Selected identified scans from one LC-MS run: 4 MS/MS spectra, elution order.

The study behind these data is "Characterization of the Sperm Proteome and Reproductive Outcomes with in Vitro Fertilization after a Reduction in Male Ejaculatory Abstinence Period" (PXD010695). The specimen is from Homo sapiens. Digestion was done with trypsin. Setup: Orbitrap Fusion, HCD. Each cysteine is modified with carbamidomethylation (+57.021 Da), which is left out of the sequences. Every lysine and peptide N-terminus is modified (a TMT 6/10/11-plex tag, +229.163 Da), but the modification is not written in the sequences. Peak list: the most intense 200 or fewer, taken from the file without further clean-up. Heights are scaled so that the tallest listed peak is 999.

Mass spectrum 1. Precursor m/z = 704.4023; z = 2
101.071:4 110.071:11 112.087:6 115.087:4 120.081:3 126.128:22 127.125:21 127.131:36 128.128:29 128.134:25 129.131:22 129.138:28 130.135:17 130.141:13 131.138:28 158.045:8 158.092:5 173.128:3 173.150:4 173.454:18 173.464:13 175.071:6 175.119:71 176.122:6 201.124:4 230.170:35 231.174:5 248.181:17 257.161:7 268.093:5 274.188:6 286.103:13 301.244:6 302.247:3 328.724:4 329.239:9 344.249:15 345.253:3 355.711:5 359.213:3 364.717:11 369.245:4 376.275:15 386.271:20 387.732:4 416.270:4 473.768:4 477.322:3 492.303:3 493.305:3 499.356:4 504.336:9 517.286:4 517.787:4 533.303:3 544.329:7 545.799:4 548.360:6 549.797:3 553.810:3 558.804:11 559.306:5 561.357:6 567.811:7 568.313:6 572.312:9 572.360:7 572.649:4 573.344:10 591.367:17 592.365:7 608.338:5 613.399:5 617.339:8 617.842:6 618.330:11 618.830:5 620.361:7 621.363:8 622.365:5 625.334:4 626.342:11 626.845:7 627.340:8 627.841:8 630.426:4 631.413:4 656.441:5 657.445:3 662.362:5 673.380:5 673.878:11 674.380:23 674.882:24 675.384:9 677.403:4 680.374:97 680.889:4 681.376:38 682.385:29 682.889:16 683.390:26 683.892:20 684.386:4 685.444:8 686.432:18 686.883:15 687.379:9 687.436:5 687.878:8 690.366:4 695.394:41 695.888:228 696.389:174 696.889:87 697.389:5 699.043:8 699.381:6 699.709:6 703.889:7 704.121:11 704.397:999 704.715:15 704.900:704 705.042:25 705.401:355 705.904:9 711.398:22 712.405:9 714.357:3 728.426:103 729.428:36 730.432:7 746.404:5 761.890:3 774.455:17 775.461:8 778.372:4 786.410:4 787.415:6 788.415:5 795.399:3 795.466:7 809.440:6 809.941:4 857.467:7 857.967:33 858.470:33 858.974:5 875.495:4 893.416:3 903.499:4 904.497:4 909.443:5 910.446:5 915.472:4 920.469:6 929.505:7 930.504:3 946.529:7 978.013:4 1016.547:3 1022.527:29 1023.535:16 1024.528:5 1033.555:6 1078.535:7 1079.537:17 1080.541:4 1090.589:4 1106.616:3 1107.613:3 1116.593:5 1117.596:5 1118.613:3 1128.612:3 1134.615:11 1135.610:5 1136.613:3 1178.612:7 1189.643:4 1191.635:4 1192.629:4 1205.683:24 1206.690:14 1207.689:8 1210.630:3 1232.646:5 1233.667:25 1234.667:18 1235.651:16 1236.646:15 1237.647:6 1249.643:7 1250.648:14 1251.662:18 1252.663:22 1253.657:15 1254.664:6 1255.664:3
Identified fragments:
112.09 → R-NH3 immonium
120.08 → F immonium
126.13 → reporter
127.13 → reporter
127.13 → reporter
128.13 → reporter
128.13 → reporter
129.13 → reporter
129.14 → reporter
130.14 → reporter
130.14 → reporter
131.14 → reporter
158.09 → y1-NH3
173.13 → int TV-CO
175.12 → y1
176.12 → y1 isotope
201.12 → int TV
230.17 → whole tag
231.17 → whole tag isotope
257.16 → y2-NH3
274.19 → y2
386.27 → b1
473.77 → b6 2+
499.36 → b2
517.29 → b7 2+
517.79 → b7 2+ isotope
533.30 → y5
558.80 → b8-H2O 2+
559.31 → b8-H2O 2+ isotope
567.81 → b8 2+
568.31 → b8 2+ isotope
608.34 → b9-H2O 2+
613.40 → b3
617.34 → b9 2+
617.84 → b9 2+ isotope
662.36 → y6-H2O
680.37 → y6
681.38 → y6 isotope
682.39 → y6 2nd isotope
683.39 → y6 3rd isotope
695.39 → precursor-H2O 2+
695.89 → precursor-NH3 2+
696.39 → precursor-NH3 2+ isotope
696.89 → precursor-NH3 2+ 2nd isotope
697.39 → precursor-NH3 2+ 3rd isotope
704.40 → precursor 2+
704.90 → precursor 2+ isotope
705.40 → precursor 2+ 2nd isotope
705.90 → precursor 2+ 3rd isotope
711.40 → b4-NH3
712.41 → b4-NH3 isotope
728.43 → b4
729.43 → b4 isotope
730.43 → b4 2nd isotope
778.37 → y7-NH3
795.40 → y7
875.50 → b5
909.44 → y8
910.45 → y8 isotope
929.51 → b6-NH3
930.50 → b6-NH3 isotope
946.53 → b6
1016.55 → b7-NH3
1022.53 → y9
1023.54 → y9 isotope
1033.56 → b7
1106.62 → a8
1107.61 → a8 isotope
1116.59 → b8-H2O
1117.60 → b8-NH3
1134.62 → b8
1135.61 → b8 isotope
1136.61 → b8 2nd isotope
1205.68 → a9
1206.69 → a9 isotope
1207.69 → a9 2nd isotope
1233.67 → b9
1234.67 → b9 isotope
Possible identities:
- RLNDFASTVR - 0.99
Mass error: +4.8 ppm | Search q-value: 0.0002 | Protein: Cytochrome c oxidase subunit 5A, mitochondrial (COX5A, P20674) | Organism: Homo sapiens | Neutral mass: 1406.790 Da

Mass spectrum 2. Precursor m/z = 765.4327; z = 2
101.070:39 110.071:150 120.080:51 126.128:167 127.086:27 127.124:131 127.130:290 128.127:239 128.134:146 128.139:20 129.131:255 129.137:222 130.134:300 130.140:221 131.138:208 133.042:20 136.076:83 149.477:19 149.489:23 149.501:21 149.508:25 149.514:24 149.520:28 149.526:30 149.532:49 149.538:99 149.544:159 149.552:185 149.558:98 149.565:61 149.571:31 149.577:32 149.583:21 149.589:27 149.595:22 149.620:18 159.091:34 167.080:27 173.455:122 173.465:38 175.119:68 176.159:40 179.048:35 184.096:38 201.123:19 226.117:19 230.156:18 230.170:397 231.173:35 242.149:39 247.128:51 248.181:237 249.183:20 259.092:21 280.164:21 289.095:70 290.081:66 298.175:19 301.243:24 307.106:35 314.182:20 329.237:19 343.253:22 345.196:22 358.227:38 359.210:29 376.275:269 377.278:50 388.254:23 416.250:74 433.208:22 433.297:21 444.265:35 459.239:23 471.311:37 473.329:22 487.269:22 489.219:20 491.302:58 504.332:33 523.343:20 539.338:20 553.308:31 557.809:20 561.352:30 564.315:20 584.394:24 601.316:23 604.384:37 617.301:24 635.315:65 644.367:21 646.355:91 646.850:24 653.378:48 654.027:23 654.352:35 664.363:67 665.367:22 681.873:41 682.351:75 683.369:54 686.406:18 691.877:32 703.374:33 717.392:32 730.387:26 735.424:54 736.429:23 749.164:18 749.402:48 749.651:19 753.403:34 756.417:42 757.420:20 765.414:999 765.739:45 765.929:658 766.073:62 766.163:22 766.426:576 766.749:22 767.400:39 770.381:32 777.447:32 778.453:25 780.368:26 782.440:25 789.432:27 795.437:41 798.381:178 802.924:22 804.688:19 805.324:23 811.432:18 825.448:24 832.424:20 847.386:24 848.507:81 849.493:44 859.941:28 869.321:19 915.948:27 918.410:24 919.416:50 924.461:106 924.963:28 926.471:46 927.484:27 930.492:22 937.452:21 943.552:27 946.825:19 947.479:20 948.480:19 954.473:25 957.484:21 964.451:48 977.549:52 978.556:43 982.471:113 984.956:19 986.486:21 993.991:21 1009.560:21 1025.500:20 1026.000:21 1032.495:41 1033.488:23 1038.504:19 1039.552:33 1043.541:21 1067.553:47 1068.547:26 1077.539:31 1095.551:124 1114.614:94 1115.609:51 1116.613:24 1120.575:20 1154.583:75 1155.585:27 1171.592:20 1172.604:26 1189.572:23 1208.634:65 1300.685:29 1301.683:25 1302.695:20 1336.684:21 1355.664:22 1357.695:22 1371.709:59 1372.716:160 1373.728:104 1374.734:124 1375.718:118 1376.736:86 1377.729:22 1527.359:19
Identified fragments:
110.07 → H immonium
126.13 → reporter
127.12 → reporter
127.13 → reporter
128.13 → reporter
128.13 → reporter
128.14 → reporter
129.13 → reporter
129.14 → reporter
130.13 → reporter
130.14 → reporter
131.14 → reporter
159.09 → W immonium
230.17 → whole tag
231.17 → whole tag isotope
359.21 → y4-H2O 2+
376.28 → y1
377.28 → y1 isotope
388.25 → a1
416.25 → b1
491.30 → y2
553.31 → b2
557.81 → y7 2+
604.38 → y3
654.35 → a3
682.35 → b3
735.42 → y4
736.43 → y4 isotope
756.42 → precursor-H2O 2+
795.44 → b4
848.51 → y5
926.47 → b5
977.55 → y6
978.56 → y6 isotope
1039.55 → b6
1114.61 → y7
1115.61 → y7 isotope
1116.61 → y7 2nd isotope
1154.58 → b7
1155.59 → b7 isotope
Possible identities:
- WHELMLDK - 0.99
Mass error: +2.0 ppm | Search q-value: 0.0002 | Protein: Acid ceramidase (ASAH1, Q13510) | Organism: Homo sapiens | Neutral mass: 1528.851 Da

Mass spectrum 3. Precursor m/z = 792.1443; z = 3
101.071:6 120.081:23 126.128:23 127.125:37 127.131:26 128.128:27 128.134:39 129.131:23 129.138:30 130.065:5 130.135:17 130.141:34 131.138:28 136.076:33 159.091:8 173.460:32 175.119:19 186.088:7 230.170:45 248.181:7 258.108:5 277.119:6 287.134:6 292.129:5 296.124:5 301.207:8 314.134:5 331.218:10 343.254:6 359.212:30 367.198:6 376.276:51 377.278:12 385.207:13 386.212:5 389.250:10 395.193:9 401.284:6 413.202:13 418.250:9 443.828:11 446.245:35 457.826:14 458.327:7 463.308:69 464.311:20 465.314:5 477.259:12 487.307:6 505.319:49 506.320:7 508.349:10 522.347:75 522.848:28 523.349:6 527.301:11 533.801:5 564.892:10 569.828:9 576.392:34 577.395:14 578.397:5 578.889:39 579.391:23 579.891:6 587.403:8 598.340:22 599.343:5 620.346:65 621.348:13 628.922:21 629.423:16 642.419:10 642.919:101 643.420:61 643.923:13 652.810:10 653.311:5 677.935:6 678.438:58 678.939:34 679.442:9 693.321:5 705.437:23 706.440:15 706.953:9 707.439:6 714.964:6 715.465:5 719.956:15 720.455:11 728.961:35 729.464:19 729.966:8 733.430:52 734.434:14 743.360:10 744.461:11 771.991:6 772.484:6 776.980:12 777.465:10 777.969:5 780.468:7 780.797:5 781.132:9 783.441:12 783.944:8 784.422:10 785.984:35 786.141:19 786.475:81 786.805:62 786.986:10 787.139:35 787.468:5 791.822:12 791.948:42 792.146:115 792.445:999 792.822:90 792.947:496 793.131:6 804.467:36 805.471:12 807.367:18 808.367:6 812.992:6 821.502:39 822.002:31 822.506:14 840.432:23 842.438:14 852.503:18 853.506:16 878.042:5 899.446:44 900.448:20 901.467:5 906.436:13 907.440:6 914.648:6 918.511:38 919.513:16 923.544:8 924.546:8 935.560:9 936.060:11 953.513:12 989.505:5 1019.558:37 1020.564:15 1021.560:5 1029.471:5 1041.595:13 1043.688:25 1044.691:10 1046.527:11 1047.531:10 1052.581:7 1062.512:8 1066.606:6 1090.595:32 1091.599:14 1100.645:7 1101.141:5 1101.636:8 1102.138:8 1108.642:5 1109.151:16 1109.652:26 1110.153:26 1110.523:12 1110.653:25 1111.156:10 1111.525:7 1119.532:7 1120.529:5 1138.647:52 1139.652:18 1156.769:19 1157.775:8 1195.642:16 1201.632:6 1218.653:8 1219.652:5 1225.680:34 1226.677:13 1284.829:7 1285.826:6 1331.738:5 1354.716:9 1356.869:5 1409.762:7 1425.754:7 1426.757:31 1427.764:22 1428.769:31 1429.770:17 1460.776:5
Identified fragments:
101.07 → Q immonium
126.13 → reporter
127.13 → reporter
127.13 → reporter
128.13 → reporter
128.13 → reporter
129.13 → reporter
129.14 → reporter
130.14 → reporter
130.14 → reporter
131.14 → reporter
186.09 → int NA
230.17 → whole tag
287.13 → int ATN
343.25 → b1
376.28 → y1
377.28 → y1 isotope
401.28 → b3 2+
457.83 → b4 2+
458.33 → b4 2+ isotope
487.31 → y2-H2O
505.32 → y2
506.32 → y2 isotope
522.35 → b5 2+
522.85 → b5 2+ isotope
523.35 → b5 2+ 2nd isotope
578.89 → b6 2+
579.39 → b6 2+ isotope
579.89 → b6 2+ 2nd isotope
620.35 → y3
621.35 → y3 isotope
642.92 → b7 2+
643.42 → b7 2+ isotope
643.92 → b7 2+ 2nd isotope
678.44 → b8 2+
678.94 → b8 2+ isotope
679.44 → b8 2+ 2nd isotope
719.96 → b9-H2O 2+
720.46 → b9-H2O 2+ isotope
728.96 → b9 2+
729.46 → b9 2+ isotope
729.97 → b9 2+ 2nd isotope
733.43 → y4
734.43 → y4 isotope
776.98 → b10-H2O 2+
777.47 → b10-NH3 2+
777.97 → b10-NH3 2+ isotope
785.98 → b10 2+
786.14 → precursor-H2O 3+
786.48 → precursor-NH3 3+
786.81 → precursor-NH3 3+ isotope
787.14 → precursor-NH3 3+ 2nd isotope
787.47 → precursor-NH3 3+ 3rd isotope
792.15 → precursor 3+
804.47 → y5
805.47 → y5 isotope
812.99 → b11-NH3 2+
821.50 → b11 2+
822.00 → b11 2+ isotope
822.51 → b11 2+ 2nd isotope
878.04 → b12 2+
914.65 → b4
918.51 → y6
919.51 → y6 isotope
935.56 → b13 2+
936.06 → b13 2+ isotope
1019.56 → y7
1020.56 → y7 isotope
1021.56 → y7 2nd isotope
1043.69 → b5
1044.69 → b5 isotope
1090.60 → y8
1091.60 → y8 isotope
1156.77 → b6
1157.78 → b6 isotope
1201.63 → y9-NH3
1218.65 → y9
1219.65 → y9 isotope
1284.83 → b7
1285.83 → b7 isotope
1331.74 → y10
1460.78 → y11
Possible identities:
- LKTIEIQATNALDEK - 0.99
Mass error: +1.0 ppm | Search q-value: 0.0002 | Protein: Leucine zipper transcription factor-like protein 1 (LZTFL1, Q9NQ48) | Organism: Homo sapiens | Neutral mass: 2373.411 Da
Likely co-fragmented peptide: ESPPAEILELTR (2+, m/z 792.44): y1 175.12, y3 389.25, b2 446.25, y6 744.46, b6 840.43, b7 953.51, y9 1041.60, b8 1066.61, y10 1138.65, b9 1195.64, y11 1225.68

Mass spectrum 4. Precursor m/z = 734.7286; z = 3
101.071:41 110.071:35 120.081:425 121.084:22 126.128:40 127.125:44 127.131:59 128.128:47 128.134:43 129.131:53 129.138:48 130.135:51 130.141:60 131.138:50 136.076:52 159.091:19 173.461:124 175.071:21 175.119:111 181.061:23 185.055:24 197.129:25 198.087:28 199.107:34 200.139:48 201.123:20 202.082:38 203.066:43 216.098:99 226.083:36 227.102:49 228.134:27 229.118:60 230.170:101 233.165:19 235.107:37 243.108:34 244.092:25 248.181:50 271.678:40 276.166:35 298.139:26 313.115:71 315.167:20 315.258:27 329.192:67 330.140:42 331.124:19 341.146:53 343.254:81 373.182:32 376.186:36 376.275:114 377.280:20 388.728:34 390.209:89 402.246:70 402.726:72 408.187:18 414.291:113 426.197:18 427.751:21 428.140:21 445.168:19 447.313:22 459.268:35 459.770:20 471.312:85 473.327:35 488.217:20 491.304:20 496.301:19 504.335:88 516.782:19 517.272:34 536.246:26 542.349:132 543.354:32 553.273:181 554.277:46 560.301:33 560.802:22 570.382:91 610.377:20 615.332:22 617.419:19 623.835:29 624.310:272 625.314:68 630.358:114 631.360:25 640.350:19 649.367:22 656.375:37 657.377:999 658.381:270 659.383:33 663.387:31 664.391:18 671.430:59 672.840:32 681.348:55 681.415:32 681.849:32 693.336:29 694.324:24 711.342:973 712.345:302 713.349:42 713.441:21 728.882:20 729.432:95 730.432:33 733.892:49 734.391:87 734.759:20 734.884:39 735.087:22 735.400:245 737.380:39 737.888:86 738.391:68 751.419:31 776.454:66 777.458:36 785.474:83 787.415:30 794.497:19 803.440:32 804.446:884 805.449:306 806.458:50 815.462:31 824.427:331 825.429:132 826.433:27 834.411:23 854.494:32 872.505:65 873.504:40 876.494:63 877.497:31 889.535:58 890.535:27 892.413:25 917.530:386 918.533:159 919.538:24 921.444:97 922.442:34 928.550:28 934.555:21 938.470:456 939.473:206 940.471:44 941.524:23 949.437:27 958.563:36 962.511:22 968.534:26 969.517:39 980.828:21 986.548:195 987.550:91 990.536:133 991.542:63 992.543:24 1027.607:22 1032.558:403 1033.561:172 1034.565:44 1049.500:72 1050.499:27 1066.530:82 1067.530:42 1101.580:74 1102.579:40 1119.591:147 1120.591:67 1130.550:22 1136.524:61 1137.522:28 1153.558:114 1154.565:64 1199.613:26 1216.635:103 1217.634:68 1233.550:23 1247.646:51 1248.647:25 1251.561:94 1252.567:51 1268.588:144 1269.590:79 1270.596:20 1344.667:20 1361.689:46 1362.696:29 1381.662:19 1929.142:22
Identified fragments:
101.07 → Q immonium
120.08 → F immonium
121.08 → F immonium isotope
126.13 → reporter
127.13 → reporter
127.13 → reporter
128.13 → reporter
128.13 → reporter
129.13 → reporter
129.14 → reporter
130.14 → reporter
130.14 → reporter
131.14 → reporter
175.12 → y1
230.17 → whole tag
315.17 → int VTN
315.26 → a1
341.15 → int NPE
343.25 → b1
402.25 → y3
471.31 → b2
488.22 → int PENF
517.27 → y4
570.38 → b3
630.36 → y5
631.36 → y5 isotope
671.43 → b4
729.43 → y6
730.43 → y6 isotope
785.47 → b5
854.49 → b6-H2O
872.51 → b6
873.50 → b6 isotope
876.49 → y7
877.50 → y7 isotope
968.53 → b7-H2O
969.52 → b7-NH3
986.55 → b7
987.55 → b7 isotope
990.54 → y8
991.54 → y8 isotope
992.54 → y8 2nd isotope
1101.58 → y9-H2O
1102.58 → y9-H2O isotope
1119.59 → y9
1120.59 → y9 isotope
1199.61 → y10-NH3
1216.64 → y10
1217.63 → y10 isotope
Possible identities:
- LQVTNSNPENFVLDINR - 0.99
Mass error: -0.2 ppm | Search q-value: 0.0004 | Protein: Cilia- and flagella-associated protein 47 (CFAP47, Q6ZTR5) | Organism: Homo sapiens | Neutral mass: 2201.164 Da
Likely co-fragmented peptide: ETTDTDTADQVIASFK (3+, m/z 734.05): y1 376.28, y3 610.38, y4 681.42, y5 794.50, b6 892.41